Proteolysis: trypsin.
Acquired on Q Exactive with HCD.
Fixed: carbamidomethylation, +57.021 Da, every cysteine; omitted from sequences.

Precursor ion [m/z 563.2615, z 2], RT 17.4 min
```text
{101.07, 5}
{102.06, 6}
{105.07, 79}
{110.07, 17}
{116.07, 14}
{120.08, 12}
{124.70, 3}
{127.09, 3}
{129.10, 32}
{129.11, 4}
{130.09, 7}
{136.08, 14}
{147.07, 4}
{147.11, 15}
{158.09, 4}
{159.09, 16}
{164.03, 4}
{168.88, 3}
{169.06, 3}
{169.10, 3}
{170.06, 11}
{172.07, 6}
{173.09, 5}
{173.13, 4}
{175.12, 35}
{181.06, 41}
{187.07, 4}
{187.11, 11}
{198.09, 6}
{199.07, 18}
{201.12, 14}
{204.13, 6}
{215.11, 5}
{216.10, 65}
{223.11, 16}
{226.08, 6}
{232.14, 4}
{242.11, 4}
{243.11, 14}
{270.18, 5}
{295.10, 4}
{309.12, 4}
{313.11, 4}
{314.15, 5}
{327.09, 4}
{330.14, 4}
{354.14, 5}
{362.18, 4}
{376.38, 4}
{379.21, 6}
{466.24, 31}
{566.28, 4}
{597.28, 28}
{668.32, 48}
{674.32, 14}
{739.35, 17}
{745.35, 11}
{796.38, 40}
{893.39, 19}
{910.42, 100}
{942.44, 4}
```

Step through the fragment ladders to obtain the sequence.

The neutral mass is 1124.508 Da for the 2+ precursor at m/z 563.2615.

Reading the y ions from the C-terminus, with water plus a proton (19.018) as the start:
y1 175.12: +156.10 = R
y2 232.14: +57.02 = G
y3 379.21: +147.07 = F
y4 466.24: +87.03 = S
y5 597.28: +131.04 = M
y6 668.32: +71.04 = A
y7 739.35: +71.03 = A
y8 796.38: +57.03 = G
y9 910.42: +114.04 = N
Spacing between the final y ion and MH+: 215.10 = tentatively N + T, or Q + S, order unknown

Starting from a proton (1.007), the b series reads from the N-terminus:
b2 216.10: +215.09 = tentatively N + T, or Q + S, order unknown
b3 330.14: +114.04 = N

Sequence with mass gaps: [gap 215.09]NGAAMSFGR.

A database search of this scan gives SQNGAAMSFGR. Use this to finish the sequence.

The gap of 215.09 is SQ, calculated 215.091.
The peptide's calculated mass is 1124.503 Da.

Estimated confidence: secure, 99%
Annotated peaks:
* 101.07 = immonium Q
* 120.08 = immonium F
* 158.09 = y1-NH3
* 172.07 = internal NG
* 175.12 = y1
* 198.09 = b2-H2O
* 199.07 = b2-NH3
* 215.11 = y2-NH3
* 216.10 = b2
* 232.14 = y2
* 243.11 = internal QN
* 313.11 = b3-NH3
* 314.15 = internal NGAA
* 330.14 = b3
* 362.18 = y3-NH3
* 379.21 = y3
* 466.24 = y4
* 597.28 = y5
* 668.32 = y6
* 739.35 = y7
* 796.38 = y8
* 893.39 = y9-NH3
* 910.42 = y9